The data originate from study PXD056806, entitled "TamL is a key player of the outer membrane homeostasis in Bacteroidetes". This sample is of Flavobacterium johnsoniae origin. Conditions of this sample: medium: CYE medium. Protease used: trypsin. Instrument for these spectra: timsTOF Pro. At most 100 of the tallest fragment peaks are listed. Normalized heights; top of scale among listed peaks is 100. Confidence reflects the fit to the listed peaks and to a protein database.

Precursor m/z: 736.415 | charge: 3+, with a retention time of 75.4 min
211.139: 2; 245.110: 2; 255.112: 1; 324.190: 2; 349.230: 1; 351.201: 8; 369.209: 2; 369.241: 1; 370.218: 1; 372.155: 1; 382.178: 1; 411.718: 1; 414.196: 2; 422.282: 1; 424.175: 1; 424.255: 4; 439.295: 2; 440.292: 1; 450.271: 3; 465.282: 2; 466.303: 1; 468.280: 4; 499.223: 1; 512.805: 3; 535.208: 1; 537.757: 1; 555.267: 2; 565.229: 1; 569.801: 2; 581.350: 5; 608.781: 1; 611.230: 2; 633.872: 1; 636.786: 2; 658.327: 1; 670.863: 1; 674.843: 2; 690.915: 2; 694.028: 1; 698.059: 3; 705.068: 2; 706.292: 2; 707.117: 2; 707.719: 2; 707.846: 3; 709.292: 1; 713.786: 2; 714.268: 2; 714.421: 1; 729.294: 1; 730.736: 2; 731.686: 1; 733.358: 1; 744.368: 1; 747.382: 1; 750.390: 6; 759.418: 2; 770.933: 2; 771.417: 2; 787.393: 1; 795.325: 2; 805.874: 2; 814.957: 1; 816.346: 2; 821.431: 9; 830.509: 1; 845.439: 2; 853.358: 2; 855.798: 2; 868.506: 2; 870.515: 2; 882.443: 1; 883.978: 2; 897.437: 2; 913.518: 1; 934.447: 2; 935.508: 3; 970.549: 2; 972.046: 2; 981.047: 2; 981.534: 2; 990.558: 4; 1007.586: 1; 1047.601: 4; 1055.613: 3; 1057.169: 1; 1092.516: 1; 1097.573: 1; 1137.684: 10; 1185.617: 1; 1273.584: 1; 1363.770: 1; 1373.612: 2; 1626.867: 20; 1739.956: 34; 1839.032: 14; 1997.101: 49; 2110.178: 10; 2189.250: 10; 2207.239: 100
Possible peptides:
  PLGTVISC(cam)IELRPGQGAVIAR - confident
PTMs: carbamidomethylation on C8 | Formula: C96H167N29O28S | Share of listed intensity explained: 64% | Source protein: Large ribosomal subunit protein uL2 (rplB, A5FMZ7) | Cleavage: one end was not made by the enzyme | Residues the ladder does not order: S7-I9, P13-G14, Q15-I19, A20-R21
Fragment ions:
y7 714.421
y9 868.506
y10++ 512.805
y11 1137.684
y12++ 633.872
y15 1626.867
y16 1739.956
y17 1839.032
y18++ 970.549
y19 1997.101
y20 2110.178
y20++ 1055.613
b4 369.209
b5 468.280
b19++ 981.534
y10-NH3 1007.586
b4-H2O 351.201
b5-H2O 450.271
p-NH3+++ 730.736
p 2207.239